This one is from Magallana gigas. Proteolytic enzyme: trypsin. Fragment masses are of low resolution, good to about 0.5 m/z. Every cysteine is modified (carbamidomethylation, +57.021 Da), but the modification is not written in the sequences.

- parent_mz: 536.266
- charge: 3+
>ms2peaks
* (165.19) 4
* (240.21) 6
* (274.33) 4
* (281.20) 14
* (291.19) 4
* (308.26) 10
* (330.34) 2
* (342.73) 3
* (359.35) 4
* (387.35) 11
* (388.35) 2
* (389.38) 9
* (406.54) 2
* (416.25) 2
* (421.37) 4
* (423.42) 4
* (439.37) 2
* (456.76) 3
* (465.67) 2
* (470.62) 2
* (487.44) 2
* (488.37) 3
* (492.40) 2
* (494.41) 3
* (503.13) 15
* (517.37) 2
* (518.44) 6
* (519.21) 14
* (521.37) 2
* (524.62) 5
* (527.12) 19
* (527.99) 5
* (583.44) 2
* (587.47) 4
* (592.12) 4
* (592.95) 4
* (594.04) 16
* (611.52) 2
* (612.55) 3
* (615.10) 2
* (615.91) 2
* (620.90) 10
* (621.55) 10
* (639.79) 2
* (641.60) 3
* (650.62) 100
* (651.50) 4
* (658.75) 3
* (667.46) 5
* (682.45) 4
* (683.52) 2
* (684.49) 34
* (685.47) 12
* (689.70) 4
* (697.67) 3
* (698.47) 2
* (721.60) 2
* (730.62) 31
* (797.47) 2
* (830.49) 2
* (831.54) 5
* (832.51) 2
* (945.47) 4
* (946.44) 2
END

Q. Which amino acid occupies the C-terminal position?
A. K (lysine).

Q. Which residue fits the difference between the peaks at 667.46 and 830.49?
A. The difference is 163.03, which corresponds to tyrosine (Y), residue mass 163.06.

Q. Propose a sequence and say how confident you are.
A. FCLLKDYEDYIK (confident)

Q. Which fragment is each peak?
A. 308.26 b2 | 389.38 b6(2+) | 421.37 b3 | 423.42 y3 | 594.04 y9(2+) | 650.62 y10(2+) | 667.46 y5 | 730.62 y11(2+) | 830.49 y6 | 945.47 y7 | 946.44 y7 M+1

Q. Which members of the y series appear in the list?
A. y3, y5, y6, y7, y9, y10 and y11.

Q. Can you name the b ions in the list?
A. b2, b3 and b6.

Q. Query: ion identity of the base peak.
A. The peak at m/z 650.62 is the ion y10(2+), which here means the last 10 residues (LLKDYEDYIK), charge 2+.

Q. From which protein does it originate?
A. Alpha-1,4 glucan phosphorylase (A0A8W8I597), residues 819 to 830; number of other genes with the same peptide: 9.